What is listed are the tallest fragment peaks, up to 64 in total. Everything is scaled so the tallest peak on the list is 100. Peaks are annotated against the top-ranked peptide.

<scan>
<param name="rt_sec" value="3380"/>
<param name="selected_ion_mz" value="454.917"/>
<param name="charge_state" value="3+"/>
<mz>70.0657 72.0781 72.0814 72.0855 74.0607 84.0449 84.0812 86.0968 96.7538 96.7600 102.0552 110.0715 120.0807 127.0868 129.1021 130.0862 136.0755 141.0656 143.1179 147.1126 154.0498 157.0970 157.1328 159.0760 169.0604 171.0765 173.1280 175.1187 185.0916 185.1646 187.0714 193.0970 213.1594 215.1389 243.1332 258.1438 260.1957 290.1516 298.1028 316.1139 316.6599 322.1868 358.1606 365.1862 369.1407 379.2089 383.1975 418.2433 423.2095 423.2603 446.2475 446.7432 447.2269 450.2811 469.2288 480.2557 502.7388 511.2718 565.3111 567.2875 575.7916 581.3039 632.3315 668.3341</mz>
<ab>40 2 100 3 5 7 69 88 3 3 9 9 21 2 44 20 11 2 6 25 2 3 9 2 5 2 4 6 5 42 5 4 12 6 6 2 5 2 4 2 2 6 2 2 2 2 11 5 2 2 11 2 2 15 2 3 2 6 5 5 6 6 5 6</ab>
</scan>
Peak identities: imm(V) 72.0814; y1++ 74.0607; imm(E-H2O) 84.0449; imm(K-NH3) 84.0812; imm(L/I) 86.0968; imm(E) 102.0552; imm(F) 120.0807; y1-H2O 129.1021; y1-NH3 130.0862; y1 147.1126; int(EG-CO) 159.0760; int(EG-H2O) 169.0604; a2 185.1646; int(EG) 187.0714; b2 213.1594; int(LE-CO) 215.1389; int(LE) 243.1332; int(EGE-H2O) 298.1028; int(EGE) 316.1139; y7++ 418.2433; y3 450.2811; y9++ 511.2718; y4 565.3111; y10-NH3++ 567.2875; y10++ 575.7916; b6-H2O 581.3039; y11++ 632.3315
Ranked matches:
  VLEGEAAKDFRK, probability 99%
Calculated monoisotopic mass: 1361.7303 Da | Matched intensity: 74% | Bonds covered: 7 of 11 | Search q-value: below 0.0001 | From protein: Fimbrin (TRIADDRAFT_59479, B3S5U5) | Location: 78-89 | Neutral mass: 1361.729 Da | Order not fixed by the main ion series: G4-E5, A6-K8, F10-R11

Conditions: The specimen is from Trichoplax sp. H2. Recorded for this sample: material: whole animals. Enzyme used for proteolysis: trypsin. Instrument: Q Exactive, HCD.